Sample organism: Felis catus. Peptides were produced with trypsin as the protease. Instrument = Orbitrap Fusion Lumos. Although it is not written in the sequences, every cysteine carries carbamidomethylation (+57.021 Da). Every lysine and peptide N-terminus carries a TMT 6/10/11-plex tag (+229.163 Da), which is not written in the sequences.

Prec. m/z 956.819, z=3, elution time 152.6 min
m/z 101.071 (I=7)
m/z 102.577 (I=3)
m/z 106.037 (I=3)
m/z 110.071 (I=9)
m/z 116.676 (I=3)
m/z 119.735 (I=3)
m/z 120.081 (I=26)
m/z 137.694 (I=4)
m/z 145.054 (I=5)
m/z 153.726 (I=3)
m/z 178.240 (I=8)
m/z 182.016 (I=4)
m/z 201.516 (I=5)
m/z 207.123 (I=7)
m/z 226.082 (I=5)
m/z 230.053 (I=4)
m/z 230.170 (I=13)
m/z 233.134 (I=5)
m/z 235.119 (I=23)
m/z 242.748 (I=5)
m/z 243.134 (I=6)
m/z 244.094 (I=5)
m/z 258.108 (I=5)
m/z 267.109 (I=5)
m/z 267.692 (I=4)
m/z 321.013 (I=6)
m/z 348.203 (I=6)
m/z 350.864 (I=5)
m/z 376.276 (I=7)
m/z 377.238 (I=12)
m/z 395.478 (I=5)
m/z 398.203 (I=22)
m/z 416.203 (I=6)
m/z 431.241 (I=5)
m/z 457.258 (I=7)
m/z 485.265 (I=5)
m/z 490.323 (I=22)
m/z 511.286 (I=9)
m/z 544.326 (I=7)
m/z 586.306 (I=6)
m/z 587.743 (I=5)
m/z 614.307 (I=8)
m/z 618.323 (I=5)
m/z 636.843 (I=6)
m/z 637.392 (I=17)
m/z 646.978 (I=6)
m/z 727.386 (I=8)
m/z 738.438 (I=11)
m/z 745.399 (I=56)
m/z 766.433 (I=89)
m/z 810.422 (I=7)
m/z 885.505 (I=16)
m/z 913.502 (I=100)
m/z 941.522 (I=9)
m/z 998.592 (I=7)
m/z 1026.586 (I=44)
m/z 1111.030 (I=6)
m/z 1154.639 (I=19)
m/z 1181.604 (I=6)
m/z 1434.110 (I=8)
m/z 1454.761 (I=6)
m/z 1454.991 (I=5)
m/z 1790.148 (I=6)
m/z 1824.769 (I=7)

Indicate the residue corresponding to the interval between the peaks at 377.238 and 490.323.
The match is leucine or isoleucine (L/I): gap 113.085, residue mass 113.084.

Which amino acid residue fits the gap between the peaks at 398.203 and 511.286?
The residue matching the gap of 113.083 is leucine or isoleucine (L/I), residue mass 113.084.

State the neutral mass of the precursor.
The expression (m/z − 1.00728) × 3 evaluates to 2867.435 Da.

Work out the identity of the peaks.
398.203 → y3
511.286 → y4
745.399 → y6
941.522 → y8
377.238 → b1
490.323 → b2
637.392 → b3
766.433 → b4
913.502 → b5
1026.586 → b6
1154.639 → b7
1454.761 → b10
243.134 → y2-18
727.386 → y6-18
1181.604 → y10-17
738.438 → a4
885.505 → a5
998.592 → a6
207.123 → PH-28 internal
235.119 → PH internal
244.094 → DQ internal
258.108 → QE internal
267.109 → HE internal
348.203 → PHL internal
431.241 → PVPH internal
485.265 → PHLH internal
544.326 → PVPHL internal
614.307 → PHLHE internal
101.071 → imm(Q)
110.071 → imm(H)
120.081 → imm(F)
230.170 → cleaved tag

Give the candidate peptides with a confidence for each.
FIFEFIQNADTDQEPVPHLHEL (0.99)